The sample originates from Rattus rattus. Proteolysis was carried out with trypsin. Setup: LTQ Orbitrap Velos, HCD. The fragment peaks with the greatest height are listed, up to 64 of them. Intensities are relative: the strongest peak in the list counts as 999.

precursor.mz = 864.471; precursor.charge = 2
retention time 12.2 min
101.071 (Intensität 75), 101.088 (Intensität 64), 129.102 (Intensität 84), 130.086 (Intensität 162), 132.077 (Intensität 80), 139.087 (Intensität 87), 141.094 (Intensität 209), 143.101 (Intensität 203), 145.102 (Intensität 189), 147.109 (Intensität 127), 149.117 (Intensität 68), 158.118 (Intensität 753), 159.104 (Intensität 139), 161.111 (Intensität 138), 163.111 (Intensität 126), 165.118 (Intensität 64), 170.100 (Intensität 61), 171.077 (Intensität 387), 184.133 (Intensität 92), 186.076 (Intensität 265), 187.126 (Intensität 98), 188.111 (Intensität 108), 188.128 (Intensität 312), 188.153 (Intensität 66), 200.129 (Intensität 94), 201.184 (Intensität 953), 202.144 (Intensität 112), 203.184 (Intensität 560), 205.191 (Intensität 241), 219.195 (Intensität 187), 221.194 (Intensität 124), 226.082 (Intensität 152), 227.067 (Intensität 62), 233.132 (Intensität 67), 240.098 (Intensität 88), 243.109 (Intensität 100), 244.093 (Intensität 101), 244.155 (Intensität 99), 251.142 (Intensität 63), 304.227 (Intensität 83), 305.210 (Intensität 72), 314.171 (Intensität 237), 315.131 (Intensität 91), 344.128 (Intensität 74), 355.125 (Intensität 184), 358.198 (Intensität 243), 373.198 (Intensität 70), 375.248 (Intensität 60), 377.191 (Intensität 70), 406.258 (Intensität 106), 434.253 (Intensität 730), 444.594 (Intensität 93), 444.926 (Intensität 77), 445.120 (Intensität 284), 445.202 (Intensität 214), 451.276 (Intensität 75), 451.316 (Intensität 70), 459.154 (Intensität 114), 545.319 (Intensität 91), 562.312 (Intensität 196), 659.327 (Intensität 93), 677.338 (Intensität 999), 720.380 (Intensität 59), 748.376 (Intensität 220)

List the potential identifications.
[iTRAQ8plex]-EQDAVNQSTK[iTRAQ8plex]
Est. probability: 99%
Not ruled out: none

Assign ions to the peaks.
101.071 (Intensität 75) [immonium Q], 101.088 (Intensität 64) [unassigned], 129.102 (Intensität 84) [unassigned], 130.086 (Intensität 162) [unassigned], 132.077 (Intensität 80) [unassigned], 139.087 (Intensität 87) [unassigned], 141.094 (Intensität 209) [unassigned], 143.101 (Intensität 203) [unassigned], 145.102 (Intensität 189) [unassigned], 147.109 (Intensität 127) [unassigned], 149.117 (Intensität 68) [unassigned], 158.118 (Intensität 753) [unassigned], 159.104 (Intensität 139) [unassigned], 161.111 (Intensität 138) [unassigned], 163.111 (Intensität 126) [unassigned], 165.118 (Intensität 64) [unassigned], 170.100 (Intensität 61) [unassigned], 171.077 (Intensität 387) [unassigned], 184.133 (Intensität 92) [unassigned], 186.076 (Intensität 265) [unassigned], 187.126 (Intensität 98) [unassigned], 188.111 (Intensität 108) [unassigned], 188.128 (Intensität 312) [unassigned], 188.153 (Intensität 66) [unassigned], 200.129 (Intensität 94) [unassigned], 201.184 (Intensität 953) [unassigned], 202.144 (Intensität 112) [unassigned], 203.184 (Intensität 560) [unassigned], 205.191 (Intensität 241) [unassigned], 219.195 (Intensität 187) [unassigned], 221.194 (Intensität 124) [unassigned], 226.082 (Intensität 152) [unassigned], 227.067 (Intensität 62) [unassigned], 233.132 (Intensität 67) [unassigned], 240.098 (Intensität 88) [unassigned], 243.109 (Intensität 100) [unassigned], 244.093 (Intensität 101) [unassigned], 244.155 (Intensität 99) [unassigned], 251.142 (Intensität 63) [unassigned], 304.227 (Intensität 83) [unassigned], 305.210 (Intensität 72) [whole tag], 314.171 (Intensität 237) [unassigned], 315.131 (Intensität 91) [int. QDA], 344.128 (Intensität 74) [unassigned], 355.125 (Intensität 184) [unassigned], 358.198 (Intensität 243) [unassigned], 373.198 (Intensität 70) [unassigned], 375.248 (Intensität 60) [unassigned], 377.191 (Intensität 70) [unassigned], 406.258 (Intensität 106) [a_1+], 434.253 (Intensität 730) [b_1+], 444.594 (Intensität 93) [unassigned], 444.926 (Intensität 77) [unassigned], 445.120 (Intensität 284) [unassigned], 445.202 (Intensität 214) [unassigned], 451.276 (Intensität 75) [unassigned], 451.316 (Intensität 70) [y_1+], 459.154 (Intensität 114) [unassigned], 545.319 (Intensität 91) [unassigned], 562.312 (Intensität 196) [b_2+], 659.327 (Intensität 93) [b_3-H2O+], 677.338 (Intensität 999) [b_3+], 720.380 (Intensität 59) [a_4+], 748.376 (Intensität 220) [b_4+]

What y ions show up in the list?
y1.

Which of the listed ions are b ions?
b1, b2, b3 and b4.

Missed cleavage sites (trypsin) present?
Zero.